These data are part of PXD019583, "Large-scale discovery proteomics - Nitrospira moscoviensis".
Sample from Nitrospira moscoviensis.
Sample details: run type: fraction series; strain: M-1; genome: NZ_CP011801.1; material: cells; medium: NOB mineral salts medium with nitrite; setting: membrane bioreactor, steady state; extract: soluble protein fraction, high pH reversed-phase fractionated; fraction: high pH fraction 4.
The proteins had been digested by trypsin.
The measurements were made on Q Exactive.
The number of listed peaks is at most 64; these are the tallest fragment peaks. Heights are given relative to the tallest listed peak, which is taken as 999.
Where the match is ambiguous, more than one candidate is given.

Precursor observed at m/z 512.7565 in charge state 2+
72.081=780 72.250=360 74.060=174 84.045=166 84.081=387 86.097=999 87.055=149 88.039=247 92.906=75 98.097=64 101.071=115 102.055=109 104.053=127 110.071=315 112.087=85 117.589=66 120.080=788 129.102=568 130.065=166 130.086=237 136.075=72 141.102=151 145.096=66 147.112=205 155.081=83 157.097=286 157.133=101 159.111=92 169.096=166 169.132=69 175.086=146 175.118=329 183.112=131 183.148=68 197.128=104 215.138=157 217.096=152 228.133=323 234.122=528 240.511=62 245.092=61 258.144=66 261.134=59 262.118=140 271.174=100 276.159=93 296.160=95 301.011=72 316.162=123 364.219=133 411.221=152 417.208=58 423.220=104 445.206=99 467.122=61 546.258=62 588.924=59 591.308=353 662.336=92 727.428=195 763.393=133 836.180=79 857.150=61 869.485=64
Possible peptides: {"NFTAPAFEK": "secure"}
Calculated mass: 1023.5025 Da
Error: -4.0 ppm
Intensity explained: 39%
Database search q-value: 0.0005
Source protein: Tll0287-like domain-containing protein (NITMOv2_1386, A0A0K2GA34)
Position in protein: 63-71
Organism: Nitrospira moscoviensis
Order not shown by the fragments: N1-F2, T3-A4, P5-A6
Peak assignments: 74.060 imm. T, 84.045 imm. E-H2O, 84.081 imm. K-NH3, 87.055 a1, 102.055 imm. E, 120.080 imm. F, 129.102 y1-H2O, 130.086 y1-NH3, 147.112 y1, 234.122 a2, 245.092 b2-NH3, 258.144 y2-H2O, 262.118 b2, 276.159 y2, 296.160 y5++, 316.162 int. PAF, 417.208 int. FTAP, 423.220 y3, 445.206 int. PAFE, 591.308 y5, 763.393 y7